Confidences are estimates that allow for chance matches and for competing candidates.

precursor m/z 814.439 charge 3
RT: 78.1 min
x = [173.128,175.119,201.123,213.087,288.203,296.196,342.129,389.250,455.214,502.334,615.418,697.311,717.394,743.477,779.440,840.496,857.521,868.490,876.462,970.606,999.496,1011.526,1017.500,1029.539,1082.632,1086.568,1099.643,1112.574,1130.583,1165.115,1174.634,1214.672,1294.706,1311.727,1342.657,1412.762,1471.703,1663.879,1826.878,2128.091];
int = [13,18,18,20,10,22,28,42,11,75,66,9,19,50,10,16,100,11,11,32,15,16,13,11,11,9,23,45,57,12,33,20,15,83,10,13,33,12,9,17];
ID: ISIINTHSYTPDELNQILTIR
ID confidence: 0.99
Modified residues: none | Molecular formula: C108H177N29O35 | Calculated mass: 2440.2962 Da | Cleavages seen: 15 of 20 | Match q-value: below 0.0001 | Source protein: RuvB-like helicase (SMACR_04189, A0A8S8ZG98) | Protein positions: 352-372 | Measured neutral mass: 2440.295 Da | Order not fixed by the main ion series: I1-S2, I4-H7, S8-Y9
Fragment ions: a2 173.128, y1 175.119, b2 201.123, int. PD 213.087, y2 288.203, b3-H2O 296.196, int. PDE 342.129, y3 389.250, int. PDEL 455.214, y4 502.334, y5 615.418, int. PDELNQ 697.311, y6 743.477, b7 779.440, y7-NH3 840.496, y7 857.521, y8 970.606, y17-NH3(2+) 999.496, b9-H2O 1011.526, b9 1029.539, y9 1099.643, b10-H2O 1112.574, b10 1130.583, y10 1214.672, y11-NH3 1294.706, y11 1311.727, b12 1342.657, y12 1412.762, b13 1471.703, b16 1826.878, y18 2128.091

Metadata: The origin of the sample is Sordaria macrospora. Conditions of this sample: strain: R19027 (wild type); genotype: wild type; genome: PRJNA391581; material: mycelium; time: 7 days; medium: BMM liquid medium; method: trypsin digestion, pH 8. The peptides come from proteins digested with trypsin.